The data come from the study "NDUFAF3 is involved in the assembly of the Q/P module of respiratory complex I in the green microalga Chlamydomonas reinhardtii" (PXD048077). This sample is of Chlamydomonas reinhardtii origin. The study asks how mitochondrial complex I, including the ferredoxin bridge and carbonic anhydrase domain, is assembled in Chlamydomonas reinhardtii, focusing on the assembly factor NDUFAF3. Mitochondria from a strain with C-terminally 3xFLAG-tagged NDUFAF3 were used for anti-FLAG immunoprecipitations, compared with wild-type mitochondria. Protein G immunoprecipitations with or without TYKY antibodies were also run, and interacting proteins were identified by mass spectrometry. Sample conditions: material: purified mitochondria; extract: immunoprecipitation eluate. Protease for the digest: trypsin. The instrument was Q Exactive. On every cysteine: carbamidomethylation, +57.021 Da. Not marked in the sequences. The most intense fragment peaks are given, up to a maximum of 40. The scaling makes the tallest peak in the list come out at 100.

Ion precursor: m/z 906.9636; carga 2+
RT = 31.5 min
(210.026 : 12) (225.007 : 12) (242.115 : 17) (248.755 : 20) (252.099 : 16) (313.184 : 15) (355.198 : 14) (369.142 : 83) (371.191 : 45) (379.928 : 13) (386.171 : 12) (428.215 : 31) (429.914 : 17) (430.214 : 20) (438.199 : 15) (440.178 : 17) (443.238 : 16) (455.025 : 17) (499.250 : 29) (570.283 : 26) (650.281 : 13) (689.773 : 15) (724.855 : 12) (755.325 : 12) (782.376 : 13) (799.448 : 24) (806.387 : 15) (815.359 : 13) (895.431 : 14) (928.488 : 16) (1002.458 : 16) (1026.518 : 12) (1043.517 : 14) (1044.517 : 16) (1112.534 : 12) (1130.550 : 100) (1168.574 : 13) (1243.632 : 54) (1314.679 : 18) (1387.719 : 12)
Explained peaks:
mz,ion
799.448,y6
928.488,y7
1043.517,y8
1130.550,y9
1243.632,y10
1314.679,y11
313.184,b3
428.215,b4
499.250,b5
570.283,b6
1112.534,y9-H2O
806.387,y14-NH3^2+
371.191,internal-DAAL
1044.517,y8 iso1
First choice: ALQDAALSDEYFVSRK (confidence 99%)
PTMs: none; Chemical formula: C80H125N21O27; Monoisotopic mass: 1811.9054 Da; Precursor error: +4.0 ppm; Matched intensity: 48%; Protein match: Citrate synthase (CHLRE_03g149100v5, A0A2K3DVJ7); Protein positions: 382-397; Order taken from the database: A1-Q3, Y11-K16